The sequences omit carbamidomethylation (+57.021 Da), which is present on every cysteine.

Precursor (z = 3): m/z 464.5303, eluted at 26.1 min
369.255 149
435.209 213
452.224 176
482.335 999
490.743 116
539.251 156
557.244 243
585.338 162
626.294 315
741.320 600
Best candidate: DYDEKDSSYNR
Match confidence: 99%
PTMs: none; Monoisotopic mass: 1390.5637 Da; Precursor mass error: +3.9 ppm; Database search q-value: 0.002; Termini: one end was not made by the enzyme
Annotated peaks: 741.320 -> y6; 626.294 -> y5; 557.244 -> y9(2+); 435.209 -> y7(2+); 452.224 -> y3; 539.251 -> y4

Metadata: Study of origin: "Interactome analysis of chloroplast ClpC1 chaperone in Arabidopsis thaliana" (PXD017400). Sample species: Arabidopsis thaliana. The sample: material: rosette leaf, StrepTactin affinity eluate. Digested with trypsin. The spectra were recorded on Q Exactive.